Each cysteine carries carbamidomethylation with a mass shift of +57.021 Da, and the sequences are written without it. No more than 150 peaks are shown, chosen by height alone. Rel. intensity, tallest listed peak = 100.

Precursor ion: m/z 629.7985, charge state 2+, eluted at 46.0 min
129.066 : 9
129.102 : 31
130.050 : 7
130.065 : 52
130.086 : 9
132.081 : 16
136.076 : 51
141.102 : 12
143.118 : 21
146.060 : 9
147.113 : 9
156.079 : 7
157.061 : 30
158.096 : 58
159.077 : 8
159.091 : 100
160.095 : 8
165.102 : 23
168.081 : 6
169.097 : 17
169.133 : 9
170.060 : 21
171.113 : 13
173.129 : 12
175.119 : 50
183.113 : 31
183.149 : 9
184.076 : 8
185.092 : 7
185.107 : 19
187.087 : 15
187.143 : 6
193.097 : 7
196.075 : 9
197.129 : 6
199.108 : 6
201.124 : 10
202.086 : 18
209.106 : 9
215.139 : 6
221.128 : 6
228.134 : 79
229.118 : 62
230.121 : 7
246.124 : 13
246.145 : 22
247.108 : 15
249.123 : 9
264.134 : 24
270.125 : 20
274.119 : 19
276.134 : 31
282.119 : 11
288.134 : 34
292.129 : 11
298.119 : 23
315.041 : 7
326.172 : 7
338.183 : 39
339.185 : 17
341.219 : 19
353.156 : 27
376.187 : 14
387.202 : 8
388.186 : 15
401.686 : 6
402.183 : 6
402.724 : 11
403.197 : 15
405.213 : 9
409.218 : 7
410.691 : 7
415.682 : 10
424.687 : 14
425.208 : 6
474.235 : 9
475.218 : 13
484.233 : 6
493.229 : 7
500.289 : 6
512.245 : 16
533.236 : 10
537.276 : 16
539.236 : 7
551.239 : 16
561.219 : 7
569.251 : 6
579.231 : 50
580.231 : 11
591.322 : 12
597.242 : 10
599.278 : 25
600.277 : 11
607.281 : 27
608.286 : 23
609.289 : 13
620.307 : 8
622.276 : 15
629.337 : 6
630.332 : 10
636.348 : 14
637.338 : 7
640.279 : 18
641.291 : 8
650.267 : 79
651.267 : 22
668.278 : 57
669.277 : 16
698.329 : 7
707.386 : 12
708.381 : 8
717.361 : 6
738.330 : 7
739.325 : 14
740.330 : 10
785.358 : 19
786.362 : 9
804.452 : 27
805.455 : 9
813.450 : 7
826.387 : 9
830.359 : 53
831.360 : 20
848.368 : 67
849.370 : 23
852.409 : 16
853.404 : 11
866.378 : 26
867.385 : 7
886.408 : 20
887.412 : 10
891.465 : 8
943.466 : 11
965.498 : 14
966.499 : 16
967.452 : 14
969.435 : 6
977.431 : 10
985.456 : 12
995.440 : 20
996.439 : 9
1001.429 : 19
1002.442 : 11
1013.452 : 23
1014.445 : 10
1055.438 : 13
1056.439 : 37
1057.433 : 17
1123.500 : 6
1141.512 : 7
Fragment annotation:
246.145  y2 +QV
591.322  y5 +PTF
943.466  y9
597.242  b5
668.278  b6 +A
866.378  b8 +PT
1013.452  b9 +F
1141.512  b10 +Q
228.134  y2-H2O
229.118  y2-NH3
376.187  y3-NH3
298.119  b2-H2O
579.231  b5-H2O
650.267  b6-H2O
848.368  b8-H2O
424.687  b8-H2O^2+
995.440  b9-H2O
1123.500  b10-H2O
288.134  a2
569.251  a5
985.456  a9
282.119  internal GSH
353.156  internal GSHA
474.235  internal PTFQ
159.091  Imm-W
160.095  Imm-W 13C
230.121  y2-NH3 13C
580.231  b5-H2O 13C
651.267  b6-H2O 13C
669.277  b6 13C
849.370  b8-H2O 13C
867.385  b8 13C
996.439  b9-H2O 13C
Candidate peptides:
- EWGSHAPTFQV, 0.99
Modified residues: none; Formula: C58H79N15O17; Explained intensity: 34%; From protein: Beta-crystallin A4 (CRYBA4, P53673); Position in protein: 178-188; Species: Homo sapiens; Measured neutral mass: 1257.582 Da; Order not shown by the fragments: E1-W2, G3-H5, P7-T8

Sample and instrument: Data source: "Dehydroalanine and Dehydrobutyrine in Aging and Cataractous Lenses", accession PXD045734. The sample material stems from Homo sapiens. Recorded for this sample: material: lens fiber cells; extract: urea-insoluble fraction; lens region: inner nucleus. Cleavage enzyme: trypsin. Instrument: Q Exactive, HCD.